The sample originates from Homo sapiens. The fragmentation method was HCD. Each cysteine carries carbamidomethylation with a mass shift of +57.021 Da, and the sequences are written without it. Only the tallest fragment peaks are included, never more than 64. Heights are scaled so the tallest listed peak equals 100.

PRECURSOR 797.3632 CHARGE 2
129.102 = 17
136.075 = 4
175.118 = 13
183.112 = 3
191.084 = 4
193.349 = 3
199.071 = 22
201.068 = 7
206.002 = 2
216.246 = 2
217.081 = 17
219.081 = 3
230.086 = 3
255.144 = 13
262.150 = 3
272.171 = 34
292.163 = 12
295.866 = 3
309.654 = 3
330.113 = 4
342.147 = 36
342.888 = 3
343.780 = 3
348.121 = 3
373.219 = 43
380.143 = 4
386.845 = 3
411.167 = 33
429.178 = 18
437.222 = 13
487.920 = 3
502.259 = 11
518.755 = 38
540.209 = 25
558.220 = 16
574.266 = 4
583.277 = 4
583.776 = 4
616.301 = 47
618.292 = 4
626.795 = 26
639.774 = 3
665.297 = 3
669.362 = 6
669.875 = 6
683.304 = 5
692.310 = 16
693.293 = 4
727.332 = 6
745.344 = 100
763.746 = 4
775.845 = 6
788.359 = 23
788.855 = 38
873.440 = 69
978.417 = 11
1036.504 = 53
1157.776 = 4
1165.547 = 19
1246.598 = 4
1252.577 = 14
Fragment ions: 175.12 (y1); 272.17 (y2); 373.22 (y3); 502.26 (y4); 616.30 (y5); 745.34 (y6); 873.44 (y7); 437.22 (y7²⁺); 1036.50 (y8); 518.76 (y8²⁺); 1165.55 (y9); 583.28 (y9²⁺); 1252.58 (y10); 626.80 (y10²⁺); 692.31 (y11²⁺); 342.15 (b3); 429.18 (b4); 558.22 (b5); 978.42 (b8); 255.14 (y2-NH3); 727.33 (y6-H2O); 574.27 (y9-H2O²⁺); 683.30 (y11-H2O²⁺); 411.17 (b4-H2O); 540.21 (b5-H2O); 183.11 (a2); 788.36 (precursor-H2O²⁺); 788.86 (precursor-NH3²⁺); 199.07 (internal SE-H2O); 217.08 (internal SE); 292.16 (internal YK); 330.11 (internal MSE-H2O); 348.12 (internal MSE); 380.14 (internal SEY); 136.08 (imm Y); 583.78 (y9²⁺ 13C)
First choice: [-17.0265]-QVMSEYKENETPR, 99%
Modifications: cyclisation to pyroglutamate on the N-terminus
Elemental formula: C67H104N18O25S
Calculated mass: 1592.7141 Da
Precursor error: -1.4 ppm
Protein match: Putative ankyrin repeat domain-containing protein 26-like protein (ANKRD26P1, Q6NSI1)
Species: Homo sapiens
Neutral mass: 1592.712 Da
Order not fixed by the main ion series: Q1-V2